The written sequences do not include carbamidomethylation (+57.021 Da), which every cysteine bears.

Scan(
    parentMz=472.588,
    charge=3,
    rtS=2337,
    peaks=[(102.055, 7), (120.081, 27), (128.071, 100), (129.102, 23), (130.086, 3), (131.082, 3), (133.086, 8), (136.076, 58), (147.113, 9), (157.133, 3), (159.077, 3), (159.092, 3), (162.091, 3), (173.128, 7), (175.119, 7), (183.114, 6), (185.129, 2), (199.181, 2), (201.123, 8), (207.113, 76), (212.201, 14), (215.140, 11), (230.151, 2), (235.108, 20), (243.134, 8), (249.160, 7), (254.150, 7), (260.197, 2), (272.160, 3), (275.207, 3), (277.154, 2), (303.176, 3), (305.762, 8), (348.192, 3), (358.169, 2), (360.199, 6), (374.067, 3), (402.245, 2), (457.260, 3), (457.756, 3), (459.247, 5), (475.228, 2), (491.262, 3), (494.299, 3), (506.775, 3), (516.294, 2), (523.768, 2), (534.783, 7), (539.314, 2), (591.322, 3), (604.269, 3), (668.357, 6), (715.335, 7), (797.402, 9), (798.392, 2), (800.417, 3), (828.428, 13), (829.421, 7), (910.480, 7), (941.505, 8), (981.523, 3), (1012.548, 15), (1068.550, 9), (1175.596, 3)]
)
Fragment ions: [(102.055, "E immonium"), (120.081, "F immonium"), (129.102, "y1-H2O"), (130.086, "y1-NH3"), (131.082, "internal-SA-CO"), (136.076, "Y immonium"), (147.113, "y1"), (157.133, "internal-AL-CO"), (159.077, "internal-SA"), (173.128, "internal-LS-CO"), (183.114, "internal-LS-H2O"), (185.129, "internal-AL"), (201.123, "internal-LS"), (207.113, "a2"), (215.140, "internal-LE-CO"), (230.151, "internal-TK"), (235.108, "b2"), (243.134, "internal-LE"), (254.150, "internal-LSA-H2O"), (272.160, "internal-LSA"), (275.207, "y2"), (348.192, "b3"), (491.262, "y8^2"), (534.783, "y9^2"), (539.314, "y4"), (591.322, "y10^2"), (668.357, "y5"), (797.402, "y6"), (910.480, "y7"), (981.523, "y8"), (1068.550, "y9")]
Shortlist:
1. SFLSALEEYTKK, almost certain, 99%
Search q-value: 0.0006; Protein match: Apolipoprotein A-I (APOA1, P02647); Location: 252-263; Organism: Homo sapiens; Residues the ladder does not order: S1-F2, Y9-T10

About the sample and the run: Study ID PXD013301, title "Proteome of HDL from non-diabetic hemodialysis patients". The sample was sourced from Homo sapiens. For digestion, trypsin was used. Acquisition instrument: Q Exactive.